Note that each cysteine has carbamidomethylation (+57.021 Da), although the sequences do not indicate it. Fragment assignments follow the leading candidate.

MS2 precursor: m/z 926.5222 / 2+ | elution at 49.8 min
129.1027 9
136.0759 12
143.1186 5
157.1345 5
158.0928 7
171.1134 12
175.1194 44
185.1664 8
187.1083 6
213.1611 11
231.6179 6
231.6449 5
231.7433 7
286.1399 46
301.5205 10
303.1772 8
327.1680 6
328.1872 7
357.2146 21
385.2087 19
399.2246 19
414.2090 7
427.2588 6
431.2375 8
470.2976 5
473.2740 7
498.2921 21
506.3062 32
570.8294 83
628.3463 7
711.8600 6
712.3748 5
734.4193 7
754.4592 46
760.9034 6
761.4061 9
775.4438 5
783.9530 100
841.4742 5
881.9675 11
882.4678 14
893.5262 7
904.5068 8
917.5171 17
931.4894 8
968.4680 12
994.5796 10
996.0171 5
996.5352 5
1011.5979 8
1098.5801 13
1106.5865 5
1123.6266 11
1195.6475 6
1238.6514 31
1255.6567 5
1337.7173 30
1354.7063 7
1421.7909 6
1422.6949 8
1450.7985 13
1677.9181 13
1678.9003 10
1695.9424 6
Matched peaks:
175.1194: y1 +R
303.1772: y3 +GA
431.2375: y4 +Q
754.4592: y7 +PLL
1011.5979: y9 +TR
506.3062: y9++
570.8294: y10++ +E
628.3463: y11++ +D
734.4193: y13++ +LV
783.9530: y14++ +V
841.4742: y15++ +D
171.1134: b2 +VA
286.1399: b3 +D
385.2087: b4 +V
498.2921: b5 +L
1098.5801: b10
1195.6475: b11 +P
1421.7909: b13 +LL
775.4438: b14++ +Q
1677.9181: b16 +GA
158.0928: y1-NH3
414.2090: y4-NH3
893.5262: y8-NH3
994.5796: y9-NH3
1123.6266: y10-NH3
1238.6514: y11-NH3
1337.7173: y12-NH3
1450.7985: y13-NH3
143.1186: a2
357.2146: a4
470.2976: a5
917.5171: parent-H2O++
185.1664: VL-CO internal
213.1611: VL internal
328.1872: DVL internal
399.2246: ADVL internal
427.2588: DVLV internal
Putative peptide: VADVLVDETRPLLQGAR
Certainty: 99%
Modifications: none
Precursor error: +4.6 ppm
Precursor neutral mass: 1851.030 Da
Residues whose order the peaks leave open: V1-A2, T9-R10, G15-A16

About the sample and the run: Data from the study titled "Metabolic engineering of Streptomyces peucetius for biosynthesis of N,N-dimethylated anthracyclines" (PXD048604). Material from Streptomyces peucetius subsp. caesius was analysed. Proteolytic enzyme: trypsin. Setup: Q Exactive HF, HCD.